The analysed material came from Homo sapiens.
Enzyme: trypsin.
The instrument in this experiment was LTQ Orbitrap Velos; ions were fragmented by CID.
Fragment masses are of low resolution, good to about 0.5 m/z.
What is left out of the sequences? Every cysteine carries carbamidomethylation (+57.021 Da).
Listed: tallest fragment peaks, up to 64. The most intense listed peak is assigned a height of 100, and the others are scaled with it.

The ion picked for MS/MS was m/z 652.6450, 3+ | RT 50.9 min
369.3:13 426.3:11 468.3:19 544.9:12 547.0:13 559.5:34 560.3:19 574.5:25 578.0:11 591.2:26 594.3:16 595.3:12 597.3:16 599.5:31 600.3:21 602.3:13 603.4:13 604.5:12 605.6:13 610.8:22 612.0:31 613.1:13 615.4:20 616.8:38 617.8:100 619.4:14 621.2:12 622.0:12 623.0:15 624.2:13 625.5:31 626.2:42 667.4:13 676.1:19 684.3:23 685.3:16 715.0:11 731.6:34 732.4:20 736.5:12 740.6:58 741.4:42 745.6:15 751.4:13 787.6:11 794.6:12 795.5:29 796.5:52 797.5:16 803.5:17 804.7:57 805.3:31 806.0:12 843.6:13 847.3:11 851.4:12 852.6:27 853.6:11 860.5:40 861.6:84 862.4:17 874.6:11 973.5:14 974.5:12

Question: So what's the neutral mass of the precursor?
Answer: Neutral mass: 1954.913 Da; formula: (m/z − 1.00728) × 3.

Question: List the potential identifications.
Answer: AYLQEEER(+10)ENSEVSPR(+10)
Conf.: very high, 99%

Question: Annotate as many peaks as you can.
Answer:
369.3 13 y3
426.3 11 unassigned
468.3 19 y4
544.9 12 unassigned
547.0 13 unassigned
559.5 34 unassigned
560.3 19 unassigned
574.5 25 unassigned
578.0 11 unassigned
591.2 26 unassigned
594.3 16 unassigned
595.3 12 unassigned
597.3 16 y5
599.5 31 unassigned
600.3 21 unassigned
602.3 13 unassigned
603.4 13 unassigned
604.5 12 unassigned
605.6 13 unassigned
610.8 22 unassigned
612.0 31 y10^2
613.1 13 unassigned
615.4 20 unassigned
616.8 38 unassigned
617.8 100 unassigned
619.4 14 unassigned
621.2 12 unassigned
622.0 12 unassigned
623.0 15 unassigned
624.2 13 unassigned
625.5 31 unassigned
626.2 42 unassigned
667.4 13 unassigned
676.1 19 unassigned
684.3 23 y6
685.3 16 unassigned
715.0 11 unassigned
731.6 34 unassigned
732.4 20 unassigned
736.5 12 unassigned
740.6 58 y12^2
741.4 42 unassigned
745.6 15 unassigned
751.4 13 unassigned
787.6 11 unassigned
794.6 12 b13^2
795.5 29 unassigned
796.5 52 unassigned
797.5 16 unassigned
803.5 17 unassigned
804.7 57 y13^2
805.3 31 unassigned
806.0 12 unassigned
843.6 13 unassigned
847.3 11 unassigned
851.4 12 unassigned
852.6 27 unassigned
853.6 11 unassigned
860.5 40 unassigned
861.6 84 y14^2
862.4 17 unassigned
874.6 11 unassigned
973.5 14 unassigned
974.5 12 unassigned

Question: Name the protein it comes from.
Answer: Inositol 1,4,5-trisphosphate-gated calcium channel ITPR3 (ITPR3, Q14573), residues 2032 to 2047.

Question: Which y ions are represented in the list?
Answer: y3, y4, y5, y6, y10, y12, y13 and y14.

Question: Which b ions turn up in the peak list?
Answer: b13.

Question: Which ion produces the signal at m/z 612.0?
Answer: The ion at m/z 612.0 is y10^2, corresponding to the last 10 residues (ERENSEVSPR), charge 2+.